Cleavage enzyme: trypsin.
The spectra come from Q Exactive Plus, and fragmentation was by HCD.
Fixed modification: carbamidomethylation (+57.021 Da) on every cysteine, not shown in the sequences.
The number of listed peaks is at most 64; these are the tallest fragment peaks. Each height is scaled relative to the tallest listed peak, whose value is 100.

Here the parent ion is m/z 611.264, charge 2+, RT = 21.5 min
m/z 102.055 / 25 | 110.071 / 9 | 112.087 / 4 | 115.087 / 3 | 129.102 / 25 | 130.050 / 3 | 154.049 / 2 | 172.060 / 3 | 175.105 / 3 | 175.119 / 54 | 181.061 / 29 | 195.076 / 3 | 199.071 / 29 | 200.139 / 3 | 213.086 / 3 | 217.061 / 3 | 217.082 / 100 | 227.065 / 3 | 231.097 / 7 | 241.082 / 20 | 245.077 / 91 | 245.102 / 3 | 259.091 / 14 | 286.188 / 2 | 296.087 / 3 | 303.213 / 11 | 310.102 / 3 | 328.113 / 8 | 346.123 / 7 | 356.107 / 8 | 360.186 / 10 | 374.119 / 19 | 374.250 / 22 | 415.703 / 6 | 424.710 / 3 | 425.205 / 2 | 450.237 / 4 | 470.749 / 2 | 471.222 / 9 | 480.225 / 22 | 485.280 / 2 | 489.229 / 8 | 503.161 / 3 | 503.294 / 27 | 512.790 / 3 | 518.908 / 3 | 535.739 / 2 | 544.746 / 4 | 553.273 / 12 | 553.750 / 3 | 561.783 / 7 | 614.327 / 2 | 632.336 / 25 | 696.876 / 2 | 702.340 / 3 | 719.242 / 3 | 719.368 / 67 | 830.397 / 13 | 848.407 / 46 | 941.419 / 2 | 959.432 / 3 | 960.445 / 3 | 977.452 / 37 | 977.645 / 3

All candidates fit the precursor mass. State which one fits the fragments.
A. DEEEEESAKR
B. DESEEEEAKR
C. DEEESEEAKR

C fits best. Matching the b and y ions to the spectrum gives 13 for A, 10 for B and 16 for C.

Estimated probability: 99%
Marked peaks:
102.055 imm(E)
112.087 imm(R-NH3)
175.119 y1
200.139 internal AK
217.082 a2
227.065 b2-H2O
231.097 internal EE-CO
241.082 internal EE-H2O
245.077 b2
259.091 internal EE
286.188 y2-NH3
303.213 y2
346.123 a3
356.107 b3-H2O
360.186 y6 2+
374.119 b3
374.250 y3
415.703 y7-H2O 2+
424.710 y7 2+
480.225 y8-H2O 2+
485.280 y4-H2O
489.229 y8 2+
503.161 b4
503.294 y4
544.746 y9-H2O 2+
553.750 y9 2+
614.327 y5-H2O
632.336 y5
702.340 y6-NH3
719.242 b6
719.368 y6
830.397 y7-H2O
848.407 y7
977.452 y8